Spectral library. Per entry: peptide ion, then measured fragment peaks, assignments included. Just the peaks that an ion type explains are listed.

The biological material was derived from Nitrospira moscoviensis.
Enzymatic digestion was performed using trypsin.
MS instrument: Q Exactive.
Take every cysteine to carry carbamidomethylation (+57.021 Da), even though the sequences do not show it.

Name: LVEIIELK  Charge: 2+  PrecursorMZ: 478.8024
* 72.081 / 30.0 Imm-V
* 84.044 / 4.9 Imm-E-H2O
* 84.081 / 10.8 Imm-K-NH3
* 86.097 / 100.0 Imm-L/I
* 129.102 / 11.2 y1-H2O
* 147.112 / 10.5 y1
* 185.164 / 32.6 a2
* 213.158 / 9.0 b2
* 215.138 / 7.1 EI-CO internal
* 243.131 / 17.6 EI internal
* 260.197 / 6.0 y2
* 342.202 / 5.8 b3
* 356.216 / 8.9 EII internal
* 389.234 / 4.0 y3
* 744.440 / 7.8 y6
Match probability: 0.98

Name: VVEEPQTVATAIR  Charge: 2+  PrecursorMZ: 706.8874
* 102.055 / 3.9 Imm-E
* 171.148 / 80.8 a2
* 175.118 / 15.4 y1
* 198.122 / 3.8 PQ-CO internal
* 199.143 / 62.2 b2
* 201.123 / 5.4 TV internal
* 226.117 / 22.1 PQ internal
* 229.117 / 11.5 VE internal
* 231.097 / 6.3 EE-CO internal
* 241.080 / 9.1 EE-H2O internal
* 259.091 / 16.3 EE internal
* 288.202 / 8.0 y2
* 309.154 / 5.7 PQT-H2O internal
* 327.165 / 7.4 PQT internal
* 328.185 / 20.8 b3
* 358.159 / 7.9 VEE internal
* 359.238 / 3.6 y3
* 421.249 / 4.5 y8-H2O^2
* 426.233 / 3.2 PQTV internal
* 457.226 / 3.8 b4
* 460.286 / 8.7 y4
* 469.773 / 7.5 y9-H2O^2
* 470.267 / 9.9 y9-NH3^2
* 478.778 / 22.5 y9^2
* 531.323 / 25.3 y5
* 630.390 / 13.0 y6
* 731.438 / 32.8 y7
* 859.495 / 9.9 y8
* 939.528 / 3.6 y9-NH3
* 956.547 / 100.0 y9
* 1067.574 / 3.5 y10-H2O
* 1085.590 / 12.5 y10
* 1196.614 / 3.9 y11-H2O
* 1214.633 / 25.5 y11
Match probability: 0.99

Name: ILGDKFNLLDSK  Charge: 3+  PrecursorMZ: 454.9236
* 120.080 / 100.0 Imm-F
* 129.102 / 64.6 y1-H2O
* 130.086 / 9.4 y1-NH3
* 147.112 / 14.7 y1
* 199.179 / 27.7 a2
* 216.134 / 5.5 y2-H2O
* 227.174 / 5.1 b2
* 234.144 / 34.3 y2
* 244.128 / 4.2 DK internal
* 262.116 / 3.7 FN internal
* 349.170 / 10.7 y3
* 375.199 / 4.5 FNL internal
* 448.215 / 3.7 GDKF internal
* 462.253 / 6.3 y4
* 689.374 / 6.2 y6
Match probability: 0.99

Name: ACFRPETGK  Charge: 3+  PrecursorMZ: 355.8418
* 74.060 / 13.0 y1^2
* 84.081 / 100.0 Imm-K-NH3
* 120.080 / 19.6 Imm-F
* 129.102 / 80.9 y1-H2O
* 130.086 / 49.5 y1-NH3
* 133.043 / 13.5 Imm-C(cam)
* 147.112 / 43.9 y1
* 186.123 / 14.2 y2-H2O
* 204.079 / 15.3 a2
* 204.133 / 30.5 y2
* 232.073 / 12.7 b2
* 305.181 / 23.1 y3
* 417.725 / 44.3 y7^2
* 464.205 / 9.3 CFR internal
* 497.741 / 15.6 y8^2
* 530.269 / 12.4 FRPE internal
* 531.274 / 20.0 y5
Match probability: 0.99